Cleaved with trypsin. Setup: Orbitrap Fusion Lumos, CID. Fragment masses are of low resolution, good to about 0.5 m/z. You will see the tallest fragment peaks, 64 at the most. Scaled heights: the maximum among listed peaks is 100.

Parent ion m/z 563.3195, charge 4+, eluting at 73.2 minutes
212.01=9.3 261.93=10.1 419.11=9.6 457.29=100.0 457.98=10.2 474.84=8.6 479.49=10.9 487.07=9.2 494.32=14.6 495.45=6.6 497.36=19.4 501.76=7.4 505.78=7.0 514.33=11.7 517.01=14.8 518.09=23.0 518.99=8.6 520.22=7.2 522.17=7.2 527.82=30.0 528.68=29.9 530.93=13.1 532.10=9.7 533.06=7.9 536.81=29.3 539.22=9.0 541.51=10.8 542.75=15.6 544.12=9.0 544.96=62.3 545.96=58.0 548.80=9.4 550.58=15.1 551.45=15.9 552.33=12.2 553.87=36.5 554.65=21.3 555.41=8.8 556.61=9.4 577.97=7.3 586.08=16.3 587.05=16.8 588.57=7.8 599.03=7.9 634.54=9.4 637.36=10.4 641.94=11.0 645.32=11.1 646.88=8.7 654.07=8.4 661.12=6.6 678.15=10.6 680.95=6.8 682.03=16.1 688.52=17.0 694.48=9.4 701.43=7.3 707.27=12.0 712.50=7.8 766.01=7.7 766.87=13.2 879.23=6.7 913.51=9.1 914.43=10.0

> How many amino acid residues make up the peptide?
20 residues long.

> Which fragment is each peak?
494.32 y4+, 544.96 b10++, 637.36 b12++, 766.01 b14++, 879.23 b16++, 495.45 y4+ iso1

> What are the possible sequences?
{"AIKDHLEANPALEQLLPHIK": 0.95}

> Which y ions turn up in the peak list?
y4.

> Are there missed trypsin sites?
The chain stayed uncut after K3, which makes 1.

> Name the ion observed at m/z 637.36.
For m/z 637.36, the assignment is b12++: the first 12 residues (AIKDHLEANPAL), charge 2+.